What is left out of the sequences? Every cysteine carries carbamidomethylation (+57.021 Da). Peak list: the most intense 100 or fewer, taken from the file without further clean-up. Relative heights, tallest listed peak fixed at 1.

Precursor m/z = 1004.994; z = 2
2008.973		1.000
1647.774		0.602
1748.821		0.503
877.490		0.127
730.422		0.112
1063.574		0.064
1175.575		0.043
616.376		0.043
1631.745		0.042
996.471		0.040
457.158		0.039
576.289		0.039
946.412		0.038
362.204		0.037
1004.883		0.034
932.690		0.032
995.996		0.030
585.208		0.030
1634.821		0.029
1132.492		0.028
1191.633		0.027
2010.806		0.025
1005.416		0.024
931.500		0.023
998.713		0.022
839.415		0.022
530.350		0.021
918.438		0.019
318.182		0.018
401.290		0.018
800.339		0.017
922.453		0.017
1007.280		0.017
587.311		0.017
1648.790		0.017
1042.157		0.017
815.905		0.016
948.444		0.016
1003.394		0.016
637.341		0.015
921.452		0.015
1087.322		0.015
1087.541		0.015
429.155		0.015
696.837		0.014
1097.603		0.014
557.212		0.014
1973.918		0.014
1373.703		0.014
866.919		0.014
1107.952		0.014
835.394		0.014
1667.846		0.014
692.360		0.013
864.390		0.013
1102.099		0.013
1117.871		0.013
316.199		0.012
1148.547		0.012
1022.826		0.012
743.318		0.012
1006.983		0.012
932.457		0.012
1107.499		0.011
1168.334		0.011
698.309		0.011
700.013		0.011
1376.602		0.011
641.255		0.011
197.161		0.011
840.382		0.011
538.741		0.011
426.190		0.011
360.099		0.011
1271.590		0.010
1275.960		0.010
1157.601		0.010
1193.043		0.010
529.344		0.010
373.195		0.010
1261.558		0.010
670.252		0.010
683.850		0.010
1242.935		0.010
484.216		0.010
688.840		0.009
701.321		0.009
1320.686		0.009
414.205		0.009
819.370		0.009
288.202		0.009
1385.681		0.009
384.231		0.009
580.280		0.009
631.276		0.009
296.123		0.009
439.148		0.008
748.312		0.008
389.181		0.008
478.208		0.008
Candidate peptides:
1) FITPDDEQWFNSQLIR (99%)
Modifications: none
Elemental formula: C92H133N23O28
Matched intensity: 71%
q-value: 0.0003
Source protein: Dynein axonemal heavy chain 8 (Dnah8, Q91XQ0)
Protein's organism: Mus musculus
Measured neutral mass: 2007.973 Da
Peaks accounted for: y2 = 288.202, b3 = 362.204, y3 = 401.290, internal PDDE = 457.158, y4 = 529.344, y9-18^2 = 587.311, y5 = 616.376, y6 = 730.422, b7-18 = 800.339, y7 = 877.490, y15-18^2 = 922.453, b8 = 946.412, prec-18^2 = 995.996, prec-17^2 = 996.471, y8 = 1063.574, b9 = 1132.492, y9 = 1191.633, b10-18 = 1261.558, y10 = 1320.686, y13 = 1647.774, y13 iso1 = 1648.790, y14 = 1748.821, prec = 2008.973

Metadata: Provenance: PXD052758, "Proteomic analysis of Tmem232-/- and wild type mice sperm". The sample was obtained from Mus musculus. The sample: material: sperm from caudal epididymis; time: 8 weeks old; multiplexed genotypes: Tmem232 knockout and wild type. Proteins were cut into peptides with trypsin. Acquired on timsTOF Pro. Fragment m/z values are singly charged equivalents where a charge could be assigned, and as recorded otherwise.